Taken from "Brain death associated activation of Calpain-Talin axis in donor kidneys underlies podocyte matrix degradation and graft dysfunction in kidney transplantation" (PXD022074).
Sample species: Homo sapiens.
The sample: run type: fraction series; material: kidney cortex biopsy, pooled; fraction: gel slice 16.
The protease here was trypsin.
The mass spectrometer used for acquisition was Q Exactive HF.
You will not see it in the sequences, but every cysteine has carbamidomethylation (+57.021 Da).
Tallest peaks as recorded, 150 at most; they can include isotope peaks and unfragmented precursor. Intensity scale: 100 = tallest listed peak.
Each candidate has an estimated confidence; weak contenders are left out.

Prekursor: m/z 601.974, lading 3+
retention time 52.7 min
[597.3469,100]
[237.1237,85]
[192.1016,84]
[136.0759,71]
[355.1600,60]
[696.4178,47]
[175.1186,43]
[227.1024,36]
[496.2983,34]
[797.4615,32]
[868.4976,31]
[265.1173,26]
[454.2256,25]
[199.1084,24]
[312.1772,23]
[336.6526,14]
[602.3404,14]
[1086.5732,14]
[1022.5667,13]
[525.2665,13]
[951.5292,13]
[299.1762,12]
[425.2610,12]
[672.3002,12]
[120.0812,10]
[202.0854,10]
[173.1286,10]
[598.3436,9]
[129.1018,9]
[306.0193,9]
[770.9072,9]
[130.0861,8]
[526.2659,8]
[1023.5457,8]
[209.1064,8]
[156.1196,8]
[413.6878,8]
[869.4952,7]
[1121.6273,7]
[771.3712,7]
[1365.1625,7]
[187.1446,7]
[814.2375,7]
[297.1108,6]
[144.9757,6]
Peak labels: y5 = 597.3469, a2 = 237.1237, Y immonium = 136.0759, internal PEQ = 355.1600, y6 = 696.4178, y1 = 175.1186, internal PE = 227.1024, y4 = 496.2983, y7 = 797.4615, y8 = 868.4976, b2 = 265.1173, internal PEQV = 454.2256, internal TP = 199.1084, y2 = 312.1772, y10 = 1086.5732, y10-CH4SO = 1022.5667, internal PEQVA = 525.2665, y9-CH4SO = 951.5292, y5^2+ = 299.1762, y3 = 425.2610, internal PEQVAM(ox) = 672.3002, internal PEQVA 13C = 526.2659, y8 13C = 869.4952, b7-H2O = 771.3712
Peptide call: YTPEQVAM(ox)ATVTALHR, probability 99%
Chemical formula: C78H126N22O25S; Calculated monoisotopic mass: 1802.8985 Da; Matched intensity: 75%; Backbone bonds with an ion: 10 of 15; Protein: Fructose-bisphosphate aldolase B (ALDOB, P05062); Protein positions: 244-259; Order taken from the database: Y1-T2, P3-V6, A7-M8